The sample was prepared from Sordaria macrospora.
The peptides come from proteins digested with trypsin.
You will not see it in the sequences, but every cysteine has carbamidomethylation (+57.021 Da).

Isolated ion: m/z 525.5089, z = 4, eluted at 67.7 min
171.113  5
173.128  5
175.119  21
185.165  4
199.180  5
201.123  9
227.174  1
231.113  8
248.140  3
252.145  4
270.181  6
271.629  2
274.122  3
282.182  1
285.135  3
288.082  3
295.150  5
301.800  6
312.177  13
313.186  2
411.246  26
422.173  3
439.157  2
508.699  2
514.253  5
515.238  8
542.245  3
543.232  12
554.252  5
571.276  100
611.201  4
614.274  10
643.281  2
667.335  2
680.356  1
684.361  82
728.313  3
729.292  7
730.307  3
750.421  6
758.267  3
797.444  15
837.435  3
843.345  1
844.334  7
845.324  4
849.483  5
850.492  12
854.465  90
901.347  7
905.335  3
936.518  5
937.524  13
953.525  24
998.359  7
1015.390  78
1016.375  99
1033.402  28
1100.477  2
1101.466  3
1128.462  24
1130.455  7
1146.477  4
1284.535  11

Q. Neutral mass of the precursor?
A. The value is 2098.006 Da, the product of (m/z − 1.00728) and 4.

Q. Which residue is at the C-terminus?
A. R (arginine).

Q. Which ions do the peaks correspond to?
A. y1 = 175.12 | y2 = 312.18 | y3 = 411.25 | y4 = 571.28 | y5 = 684.36 | y6 = 797.44 | y7 = 854.47 | y8 = 953.53 | b9 = 1033.40 | b10 = 1146.48 | y2-17 = 295.15 | y4-17 = 554.25 | y5-17 = 667.34 | y7-17 = 837.44 | b4-18 = 542.25 | b4-17 = 543.23 | b4-18^2+ = 271.63 | b5-17 = 614.27 | b6-18 = 728.31 | b6-17 = 729.29 | b7-18 = 843.35 | b7-18^2+ = 422.17 | b8-17 = 901.35 | b9-18 = 1015.39 | b9-17 = 1016.38 | b12-17^2+ = 643.28 | a2 = 248.14 | internal GL = 171.11 | internal LL-28 = 199.18 | internal LL = 227.17 | internal IVG = 270.18 | internal LC = 274.12 | internal FH = 285.14 | internal DDG = 288.08 | internal HADD = 439.16

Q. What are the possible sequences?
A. QFFHADDGDIVGLLCVHR
Certainty: 0.99

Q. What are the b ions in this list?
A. b9 and b10.